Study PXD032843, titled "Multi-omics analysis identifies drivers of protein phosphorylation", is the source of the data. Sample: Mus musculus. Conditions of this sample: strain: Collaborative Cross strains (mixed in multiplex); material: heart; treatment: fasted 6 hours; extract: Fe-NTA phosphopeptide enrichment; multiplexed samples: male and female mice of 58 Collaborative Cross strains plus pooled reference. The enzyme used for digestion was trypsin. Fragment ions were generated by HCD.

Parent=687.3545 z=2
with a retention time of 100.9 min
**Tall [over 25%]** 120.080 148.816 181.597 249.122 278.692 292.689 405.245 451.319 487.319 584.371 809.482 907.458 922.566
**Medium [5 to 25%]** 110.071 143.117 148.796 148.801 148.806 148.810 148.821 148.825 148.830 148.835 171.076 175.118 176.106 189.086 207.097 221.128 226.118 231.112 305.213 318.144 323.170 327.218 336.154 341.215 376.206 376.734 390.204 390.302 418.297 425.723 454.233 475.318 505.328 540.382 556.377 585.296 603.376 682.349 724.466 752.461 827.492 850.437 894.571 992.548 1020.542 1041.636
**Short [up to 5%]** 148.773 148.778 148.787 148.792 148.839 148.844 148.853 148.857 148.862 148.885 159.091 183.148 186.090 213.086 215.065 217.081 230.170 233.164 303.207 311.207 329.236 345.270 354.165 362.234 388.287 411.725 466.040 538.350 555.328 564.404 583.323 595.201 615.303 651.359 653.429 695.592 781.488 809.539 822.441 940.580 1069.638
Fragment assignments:
- y2 +TS, 207.097
- y3 +F, 354.165
- b1 +(+304.21)-L, 418.297
- b2 +S(+79.97), 585.296
- b3 +P, 682.349
- b5 +PA, 850.437
- b6 +G, 907.458
- b7 +L, 1020.542
- y2-H2O, 189.086
- y3-H2O, 336.154
- b2-H3PO4, 487.319
- b3-H3PO4, 584.371
- b5-H3PO4, 752.461
- b6-H3PO4, 809.482
- b7-H3PO4, 922.566
- b8-H3PO4, 1069.638
- a1, 390.302
- a5, 822.441
- a7, 992.548
- FT-CO internal, 221.128
- PAG internal, 226.118
- FT-H2O internal, 231.112
- FT internal, 249.122
- PPAG internal, 323.170
- PPAGLF internal, 583.323
- imm(F), 120.080
- whole tag, 305.213
Peptide: (+304.21)-LS(+79.97)PPAGLFTS
Posterior probability: 0.99
PTMs: a TMTpro tag on the N-terminus and phosphorylation on S2; Chemical formula: C54[13C]7H98N11[15N]2O20P; Calculated monoisotopic mass: 1372.6964 Da; Mass error: -1.4 ppm; Matched intensity: 48%; Cleavages seen: 7 of 9; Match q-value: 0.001; Source protein: Signal transducer and activator of transcription 5A (Stat5a, P42230); Position in protein: 778-787; Taxon: Mus musculus; Observed mass: 1372.694 Da